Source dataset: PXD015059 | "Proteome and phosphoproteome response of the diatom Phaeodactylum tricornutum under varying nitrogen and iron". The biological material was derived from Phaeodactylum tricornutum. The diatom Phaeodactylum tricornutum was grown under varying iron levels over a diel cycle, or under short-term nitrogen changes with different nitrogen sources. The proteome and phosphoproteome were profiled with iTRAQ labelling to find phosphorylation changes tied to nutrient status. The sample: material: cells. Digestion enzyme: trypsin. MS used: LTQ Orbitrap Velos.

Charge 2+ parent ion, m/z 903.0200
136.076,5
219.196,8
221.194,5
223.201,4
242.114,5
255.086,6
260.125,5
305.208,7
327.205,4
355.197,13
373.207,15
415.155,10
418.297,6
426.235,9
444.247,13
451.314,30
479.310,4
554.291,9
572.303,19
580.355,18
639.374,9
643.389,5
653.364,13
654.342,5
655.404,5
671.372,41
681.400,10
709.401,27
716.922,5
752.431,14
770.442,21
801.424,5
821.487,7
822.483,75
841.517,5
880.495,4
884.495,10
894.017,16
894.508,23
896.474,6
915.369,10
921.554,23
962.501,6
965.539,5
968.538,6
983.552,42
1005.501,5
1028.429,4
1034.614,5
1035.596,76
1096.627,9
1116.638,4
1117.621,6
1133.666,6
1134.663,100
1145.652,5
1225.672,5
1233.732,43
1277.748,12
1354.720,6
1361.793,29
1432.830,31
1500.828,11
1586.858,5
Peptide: ASTIAQVVNVLEEK[iTRAQ8plex]
Est. probability: 0.99
PTMs: an iTRAQ 8-plex tag on K14; Calculated mass: 1804.0249 Da; Bonds covered: 11 of 13; From protein: ATP synthase subunit alpha, chloroplastic (atpA, A0T0F1); Position in protein: 203-216; Neutral mass: 1804.025 Da; Residues the ladder does not order: A1-T3
Ions assigned: 242.114 b3-H2O; 260.125 b3; 327.205 int QVV; 355.197 b4-H2O; 373.207 b4; 426.235 b5-H2O; 444.247 b5; 451.314 y1; 554.291 b6-H2O; 572.303 b6; 580.355 y2; 653.364 b7-H2O; 654.342 b7-NH3; 671.372 b7; 681.400 y9(2+); 709.401 y3; 716.922 y10(2+); 752.431 b8-H2O; 770.442 b8; 822.483 y4; 894.017 parent-H2O(2+); 894.508 parent-NH3(2+); 921.554 y5; 965.539 b10-H2O; 983.552 b10; 1035.596 y6; 1096.627 b11; 1134.663 y7; 1225.672 b12; 1233.732 y8; 1354.720 b13; 1361.793 y9; 1432.830 y10